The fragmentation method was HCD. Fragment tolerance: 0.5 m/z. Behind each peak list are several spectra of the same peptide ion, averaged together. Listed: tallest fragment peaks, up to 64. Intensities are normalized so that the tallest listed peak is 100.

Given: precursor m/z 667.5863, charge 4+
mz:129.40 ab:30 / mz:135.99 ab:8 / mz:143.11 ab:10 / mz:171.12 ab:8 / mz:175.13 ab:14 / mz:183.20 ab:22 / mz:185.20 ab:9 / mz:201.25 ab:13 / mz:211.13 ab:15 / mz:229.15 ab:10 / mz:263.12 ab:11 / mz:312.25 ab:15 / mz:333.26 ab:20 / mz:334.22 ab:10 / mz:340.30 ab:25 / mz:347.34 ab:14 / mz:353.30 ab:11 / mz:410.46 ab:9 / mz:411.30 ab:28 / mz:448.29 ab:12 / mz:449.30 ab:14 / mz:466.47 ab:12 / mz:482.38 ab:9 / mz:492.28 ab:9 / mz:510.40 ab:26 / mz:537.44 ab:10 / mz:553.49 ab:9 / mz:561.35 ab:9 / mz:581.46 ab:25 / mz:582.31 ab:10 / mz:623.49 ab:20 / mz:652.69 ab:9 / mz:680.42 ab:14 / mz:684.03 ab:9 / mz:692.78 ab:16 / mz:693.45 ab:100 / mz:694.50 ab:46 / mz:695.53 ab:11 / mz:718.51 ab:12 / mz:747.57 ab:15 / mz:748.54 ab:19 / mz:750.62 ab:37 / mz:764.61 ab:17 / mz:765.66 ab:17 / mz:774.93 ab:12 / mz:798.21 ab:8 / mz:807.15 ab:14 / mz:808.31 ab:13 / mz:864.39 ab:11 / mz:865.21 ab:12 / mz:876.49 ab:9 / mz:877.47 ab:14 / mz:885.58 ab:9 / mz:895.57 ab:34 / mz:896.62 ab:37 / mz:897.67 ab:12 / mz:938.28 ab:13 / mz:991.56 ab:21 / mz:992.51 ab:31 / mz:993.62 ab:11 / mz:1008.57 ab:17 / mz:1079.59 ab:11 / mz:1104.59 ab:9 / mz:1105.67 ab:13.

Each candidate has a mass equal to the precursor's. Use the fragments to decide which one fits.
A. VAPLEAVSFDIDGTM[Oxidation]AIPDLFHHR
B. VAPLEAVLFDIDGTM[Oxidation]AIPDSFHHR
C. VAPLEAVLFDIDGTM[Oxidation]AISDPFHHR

Option C: VAPLEAVLFDIDGTM[Oxidation]AISDPFHHR. Matched fragment ions of the b and y series: 11 for A, 17 for B and 19 for C.

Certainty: 0.99
Fragment matches:
y1+ +R 175.13
y2+ +H 312.25
y3+ +H 449.30
y5+ +PF 693.45
y5++ 347.34
y7+ +SD 895.57
y7++ 448.29
y8+ +I 1008.57
y9+ +A 1079.59
y13++ 750.62
y14++ +I 807.15
y15++ +D 864.39
y16++ +F 938.28
b2+ +VA 171.12
b5+ +PLE 510.40
b6+ +A 581.46
b7+ +V 680.42
y7-H2O+ 877.47
y8-NH3+ 991.56
a2+ 143.11
a4+ 353.30
a5+ 482.38
b6+ isotope 582.31
y5+ isotope 694.50